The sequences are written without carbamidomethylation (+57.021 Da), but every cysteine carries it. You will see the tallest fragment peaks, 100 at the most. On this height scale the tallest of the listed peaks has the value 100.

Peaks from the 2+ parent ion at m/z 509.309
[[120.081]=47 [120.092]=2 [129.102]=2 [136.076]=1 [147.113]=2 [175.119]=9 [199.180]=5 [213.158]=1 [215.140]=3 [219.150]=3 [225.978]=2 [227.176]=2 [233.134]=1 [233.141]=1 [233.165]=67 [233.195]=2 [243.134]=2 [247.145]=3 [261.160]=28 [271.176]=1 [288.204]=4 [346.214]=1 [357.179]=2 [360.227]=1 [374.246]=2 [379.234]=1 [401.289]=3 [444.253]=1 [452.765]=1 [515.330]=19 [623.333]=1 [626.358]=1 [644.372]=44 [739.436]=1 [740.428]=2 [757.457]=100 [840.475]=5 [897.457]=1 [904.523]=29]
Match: LFLENLLR 0.99
PTMs: none
Formula: C48H80N12O12
Calculated monoisotopic mass: 1016.6019 Da
Intensity explained: 92%
Backbone bonds with an ion: 7 of 7
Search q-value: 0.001
Observed mass: 1016.603 Da
Order not fixed by the main ion series: none
Assigned peaks:
ion	m/z
imm F	120.081
y1	175.119
internal-LL-CO	199.180
internal-LE-CO	215.140
internal-LL	227.176
a2	233.165
internal-LE	243.134
b2	261.160
y2-NH3	271.176
y2	288.204
internal-LEN	357.179
b3	374.246
y6^2	379.234
y3	401.289
y7-NH3^2	444.253
y7^2	452.765
y4	515.330
y5-H2O	626.358
y5	644.372
y6-H2O	739.436
y6-NH3	740.428
y6	757.457
y7	904.523

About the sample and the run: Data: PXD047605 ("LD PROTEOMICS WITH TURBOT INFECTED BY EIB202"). In terms of species, the sample is from Scophthalmus maximus. Conditions of this sample: material: liver lipid droplets; time: 48 hours post-injection; treatment: PBS injection (control). Digest: trypsin. Instrument: Q Exactive HF; fragmentation: HCD.